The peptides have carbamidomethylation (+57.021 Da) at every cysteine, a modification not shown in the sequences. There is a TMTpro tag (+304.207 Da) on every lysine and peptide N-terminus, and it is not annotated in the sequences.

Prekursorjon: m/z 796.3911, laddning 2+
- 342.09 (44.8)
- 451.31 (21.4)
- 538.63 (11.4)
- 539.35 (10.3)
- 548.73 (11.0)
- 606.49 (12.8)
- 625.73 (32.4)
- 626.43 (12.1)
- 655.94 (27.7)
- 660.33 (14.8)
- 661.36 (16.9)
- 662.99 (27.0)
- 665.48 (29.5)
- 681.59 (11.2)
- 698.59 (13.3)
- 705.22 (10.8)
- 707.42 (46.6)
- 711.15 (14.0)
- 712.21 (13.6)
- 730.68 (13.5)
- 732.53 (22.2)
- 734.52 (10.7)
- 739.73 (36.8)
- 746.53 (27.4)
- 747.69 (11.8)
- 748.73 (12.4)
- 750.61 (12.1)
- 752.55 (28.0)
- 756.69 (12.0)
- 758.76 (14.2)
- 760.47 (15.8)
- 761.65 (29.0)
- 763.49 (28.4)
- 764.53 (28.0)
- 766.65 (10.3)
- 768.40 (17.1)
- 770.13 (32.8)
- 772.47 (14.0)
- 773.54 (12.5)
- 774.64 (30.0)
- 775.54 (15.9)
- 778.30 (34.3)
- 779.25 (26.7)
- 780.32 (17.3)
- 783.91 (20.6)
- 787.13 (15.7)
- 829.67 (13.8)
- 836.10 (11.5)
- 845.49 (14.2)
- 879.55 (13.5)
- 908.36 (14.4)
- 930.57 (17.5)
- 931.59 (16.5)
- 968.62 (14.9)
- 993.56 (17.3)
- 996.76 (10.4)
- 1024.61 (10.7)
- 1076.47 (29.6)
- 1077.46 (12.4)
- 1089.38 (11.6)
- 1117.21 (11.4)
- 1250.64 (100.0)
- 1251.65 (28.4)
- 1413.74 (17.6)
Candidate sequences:
1. QLGENFSGIYC (confidence 0.65)
Measured neutral mass: 1590.768 Da
Annotated peaks:
342.09	y2
732.53	b4
993.56	b6
1250.64	b9
1413.74	b10
1251.65	b9 iso1

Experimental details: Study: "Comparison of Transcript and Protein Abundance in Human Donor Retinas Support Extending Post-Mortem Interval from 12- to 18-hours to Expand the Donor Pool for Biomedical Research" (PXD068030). The material is from Homo sapiens. Sample details: material: retina (macular punch inferior to fovea); mixed in multiplex: post-mortem interval 12 h and 18 h, 7 donors; fraction: high pH fraction 23% acetonitrile. Digest: trypsin. Mass spectrometer Orbitrap Eclipse, fragmentation CID. Fragments were measured at unit resolution, so match them within 0.5 m/z.